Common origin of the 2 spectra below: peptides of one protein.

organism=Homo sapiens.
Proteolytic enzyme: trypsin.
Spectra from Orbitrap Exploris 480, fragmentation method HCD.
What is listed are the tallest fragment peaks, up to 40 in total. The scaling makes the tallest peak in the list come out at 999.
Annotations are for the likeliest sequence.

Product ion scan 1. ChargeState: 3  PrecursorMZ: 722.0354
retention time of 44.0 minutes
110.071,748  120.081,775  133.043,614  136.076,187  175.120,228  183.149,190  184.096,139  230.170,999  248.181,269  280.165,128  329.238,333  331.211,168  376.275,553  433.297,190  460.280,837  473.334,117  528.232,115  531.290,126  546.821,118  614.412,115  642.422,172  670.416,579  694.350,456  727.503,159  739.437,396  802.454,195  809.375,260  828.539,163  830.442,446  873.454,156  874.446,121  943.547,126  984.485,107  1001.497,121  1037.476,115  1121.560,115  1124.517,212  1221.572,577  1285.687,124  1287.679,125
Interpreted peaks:
175.12 → y1 +R
331.21 → y3 +VG
531.29 → y5 +AE
694.35 → y6 +Y
809.38 → y7 +D
1037.48 → y8 +K[Succinyl]
1124.52 → y9 +S
1221.57 → y10 +P
329.24 → b1 +[TMT6plex]-V
460.28 → b2 +M
670.42 → b4 +PI
830.44 → b5 +C[Carbamidomethyl]
943.55 → b6 +L
642.42 → a4
802.45 → a5
528.23 → int PSK[Succinyl]D
133.04 → immonium C(cam)
136.08 → immonium Y
230.17 → intact tag
Peptide call: [TMT6plex]-VMPIC[Carbamidomethyl]LPSK[Succinyl]DYAEVGR [0.90]

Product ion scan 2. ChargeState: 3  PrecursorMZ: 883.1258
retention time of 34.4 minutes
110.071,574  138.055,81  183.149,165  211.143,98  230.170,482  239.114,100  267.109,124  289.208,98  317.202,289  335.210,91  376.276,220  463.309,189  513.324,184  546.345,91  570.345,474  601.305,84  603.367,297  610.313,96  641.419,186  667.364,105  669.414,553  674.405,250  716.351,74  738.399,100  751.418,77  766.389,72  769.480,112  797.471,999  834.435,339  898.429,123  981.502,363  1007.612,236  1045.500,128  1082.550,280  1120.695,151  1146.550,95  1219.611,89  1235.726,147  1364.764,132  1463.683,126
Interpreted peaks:
376.28 → y1 +K[TMT6plex]
463.31 → y2 +S
667.36 → y4 +GM[Oxidation]
738.40 → y5 +A
898.43 → y6 +C[Carbamidomethyl]
1045.50 → y7 +F
1146.55 → y8 +T
317.20 → b1 +[TMT6plex]-S
513.32 → b3 +PV
570.35 → b4 +G
669.41 → b5 +V
797.47 → b6 +Q
1007.61 → b8 +PI
1120.70 → b9 +L
1235.73 → b10 +N[Deamidated]
1364.76 → b11 +E
751.42 → b12^2 +H
546.35 → y3-CH4SO
603.37 → y4-CH4SO
674.41 → y5-CH4SO
834.44 → y6-CH4SO
981.50 → y7-CH4SO
1082.55 → y8-CH4SO
1219.61 → y9-CH4SO
1463.68 → y11-CH4SO
289.21 → a1
641.42 → a5
769.48 → a6
183.15 → int PI-CO
211.14 → int PI
239.11 → int HT
267.11 → int EH
110.07 → immonium H
230.17 → intact tag
Peptide call: [TMT6plex]-SPVGVQPILN[Deamidated]EHTFC[Carbamidomethyl]AGM[Oxidation]SK[TMT6plex] [0.98]

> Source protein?
Haptoglobin (HP, P00738).

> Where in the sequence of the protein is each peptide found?
VMPICLPSKDYAEVGR (262-277), SPVGVQPILNEHTFCAGMSK (326-345).

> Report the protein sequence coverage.
9% coverage, from 36 of 406 residues.